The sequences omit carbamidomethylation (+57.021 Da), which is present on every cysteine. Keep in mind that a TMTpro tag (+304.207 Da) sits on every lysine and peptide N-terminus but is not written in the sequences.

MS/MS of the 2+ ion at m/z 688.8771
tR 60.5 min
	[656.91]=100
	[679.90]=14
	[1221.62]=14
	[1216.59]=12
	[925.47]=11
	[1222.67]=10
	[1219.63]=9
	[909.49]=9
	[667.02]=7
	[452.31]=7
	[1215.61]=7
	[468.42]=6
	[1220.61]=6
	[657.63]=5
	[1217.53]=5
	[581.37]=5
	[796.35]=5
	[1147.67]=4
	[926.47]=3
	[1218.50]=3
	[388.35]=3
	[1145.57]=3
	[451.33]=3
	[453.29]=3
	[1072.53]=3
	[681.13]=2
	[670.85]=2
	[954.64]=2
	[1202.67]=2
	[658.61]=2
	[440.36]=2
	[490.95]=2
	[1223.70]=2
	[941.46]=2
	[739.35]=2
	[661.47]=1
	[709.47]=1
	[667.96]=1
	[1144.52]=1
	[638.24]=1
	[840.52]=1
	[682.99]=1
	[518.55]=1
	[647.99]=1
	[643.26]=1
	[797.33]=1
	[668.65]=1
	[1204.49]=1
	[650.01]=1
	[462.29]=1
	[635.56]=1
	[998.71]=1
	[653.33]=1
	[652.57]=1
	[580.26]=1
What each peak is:
  468.42 b1+
  581.37 b2+
  679.90 precursor-H2O++
  796.35 y8+
  797.33 y8+ iso1
  909.49 y9+
  1145.57 b8+
Best hit: YLSATTGFGR
Conf.: 90%
Elemental formula: C56[13C]7H98N14[15N]2O18; Calculated mass: 1375.7421 Da; Error: -1.7 ppm; Bond coverage: 3 of 9; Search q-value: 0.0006; Source protein: 3-keto-steroid reductase/17-beta-hydroxysteroid dehydrogenase 7 (HSD17B7, P56937); Position in protein: 285-294

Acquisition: The sample material stems from Homo sapiens. Conditions of this sample: material: cultured cells; health: pancreatic ductal adenocarcinoma (KRAS mutant); extract: total peptides (global proteome); multiplexed conditions: SCH772984 1 uM vs vehicle (DMSO), 1 h and 24 h; fraction: 15. Proteins were subjected to digestion with trypsin. The mass spectrometer used was Orbitrap Fusion Lumos, with CID as the fragmentation method. Fragment tolerance: 0.5 m/z.